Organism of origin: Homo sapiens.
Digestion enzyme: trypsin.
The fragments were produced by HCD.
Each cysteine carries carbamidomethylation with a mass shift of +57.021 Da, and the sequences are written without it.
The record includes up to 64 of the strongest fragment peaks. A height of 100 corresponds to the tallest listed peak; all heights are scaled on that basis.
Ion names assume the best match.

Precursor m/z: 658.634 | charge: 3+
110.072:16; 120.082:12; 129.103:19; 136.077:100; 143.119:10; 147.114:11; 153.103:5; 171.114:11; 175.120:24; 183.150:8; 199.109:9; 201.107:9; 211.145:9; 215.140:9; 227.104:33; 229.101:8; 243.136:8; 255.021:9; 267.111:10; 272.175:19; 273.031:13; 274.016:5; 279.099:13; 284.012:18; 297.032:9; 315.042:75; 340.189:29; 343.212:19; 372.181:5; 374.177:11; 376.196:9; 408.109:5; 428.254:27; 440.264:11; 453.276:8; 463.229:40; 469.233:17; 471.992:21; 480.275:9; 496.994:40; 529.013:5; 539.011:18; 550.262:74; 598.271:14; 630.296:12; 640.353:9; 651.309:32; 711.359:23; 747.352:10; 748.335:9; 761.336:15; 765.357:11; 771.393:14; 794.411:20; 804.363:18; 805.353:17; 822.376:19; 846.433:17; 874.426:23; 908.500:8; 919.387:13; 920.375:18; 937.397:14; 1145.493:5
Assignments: y1 +R = 175.120; y3 +NS = 376.196; y4 +S = 463.229; y5 +S = 550.262; y6 +T = 651.309; y7 +N = 765.357; y8 +G = 822.376; y9 +D = 937.397; b2 +LP = 211.145; b3 +E = 340.189; b4 +I = 453.276; b6 +EE = 711.359; b7 +Y = 874.426; y7-NH3 = 748.335; y7-H2O++ = 374.177; y8-H2O = 804.363; y8-NH3 = 805.353; y9-H2O = 919.387; y9-NH3 = 920.375; a2 = 183.150; a7 = 846.433; internal-PE-CO = 199.109; internal-EI-CO = 215.140; internal-PE = 227.104; internal-EI = 243.136; internal-YD = 279.099; internal-EIE = 372.181; internal-PEIE = 469.233; internal-PEIEEY = 761.336; Y immonium = 136.077
Likeliest peptide: LPEIEEYYDGNTSSNSR 99%
Modified residues: none
Elemental formula: C83H124N22O34
Backbone bonds with an ion: 13 of 16
Taxon: Homo sapiens
Residues the ladder does not order: L1-P2, N15-S16